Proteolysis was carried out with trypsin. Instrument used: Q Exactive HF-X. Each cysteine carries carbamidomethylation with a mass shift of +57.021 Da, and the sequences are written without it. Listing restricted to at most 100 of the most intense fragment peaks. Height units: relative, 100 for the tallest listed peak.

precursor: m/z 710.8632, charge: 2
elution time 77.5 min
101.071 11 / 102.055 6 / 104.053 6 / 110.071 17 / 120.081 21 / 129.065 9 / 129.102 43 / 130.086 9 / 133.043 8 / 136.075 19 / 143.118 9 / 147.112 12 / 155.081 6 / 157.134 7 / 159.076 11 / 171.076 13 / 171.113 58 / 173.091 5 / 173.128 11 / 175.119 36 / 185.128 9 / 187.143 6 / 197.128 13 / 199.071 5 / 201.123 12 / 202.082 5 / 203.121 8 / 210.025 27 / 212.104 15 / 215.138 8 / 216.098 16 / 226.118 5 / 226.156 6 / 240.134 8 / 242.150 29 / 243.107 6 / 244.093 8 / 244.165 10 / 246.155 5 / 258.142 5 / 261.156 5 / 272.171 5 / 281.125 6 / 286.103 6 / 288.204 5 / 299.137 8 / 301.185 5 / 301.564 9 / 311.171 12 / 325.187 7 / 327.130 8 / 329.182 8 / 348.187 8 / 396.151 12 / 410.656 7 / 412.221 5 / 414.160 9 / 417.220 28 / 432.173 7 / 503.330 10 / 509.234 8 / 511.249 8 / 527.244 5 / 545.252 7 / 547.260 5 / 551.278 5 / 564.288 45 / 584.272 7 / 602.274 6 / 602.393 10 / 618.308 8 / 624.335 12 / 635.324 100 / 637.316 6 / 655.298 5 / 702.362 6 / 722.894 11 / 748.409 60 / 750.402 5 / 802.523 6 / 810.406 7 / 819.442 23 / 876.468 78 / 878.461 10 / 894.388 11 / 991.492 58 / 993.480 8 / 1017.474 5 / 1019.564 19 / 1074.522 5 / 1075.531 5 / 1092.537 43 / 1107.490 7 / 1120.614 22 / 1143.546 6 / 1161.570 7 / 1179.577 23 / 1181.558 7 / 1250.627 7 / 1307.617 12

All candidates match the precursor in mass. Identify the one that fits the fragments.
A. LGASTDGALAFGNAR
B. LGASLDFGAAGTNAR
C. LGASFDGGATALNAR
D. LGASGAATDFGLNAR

Option A, LGASTDGALAFGNAR. Ion types: b and y; matched: 18 for A, 9 for B, 9 for C and 9 for D.

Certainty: almost certain, 99%
Peaks accounted for: internal GA-CO at 101.071 | immonium F at 120.081 | internal GA at 129.065 | a2 at 143.118 | internal AL-CO at 157.134 | internal AS at 159.076 | b2 at 171.113 | y1 at 175.119 | internal AL at 185.128 | internal GAS at 216.098 | b3 at 242.150 | internal GNA at 243.107 | internal DGA at 244.093 | y2 at 246.155 | a4 at 301.185 | b4-H2O at 311.171 | b4 at 329.182 | b5-H2O at 412.221 | y4 at 417.220 | b6-H2O at 527.244 | b6 at 545.252 | y5-NH3 at 547.260 | y5 at 564.288 | b7-H2O at 584.272 | b7 at 602.274 | y6-NH3 at 618.308 | y6 at 635.324 | b8-H2O at 655.298 | y7 at 748.409 | y8 at 819.442 | y9 at 876.468 | y10 at 991.492 | y11-H2O at 1074.522 | y11-NH3 at 1075.531 | y11 at 1092.537 | y12-H2O at 1161.570 | y12 at 1179.577 | y13 at 1250.627 | y14 at 1307.617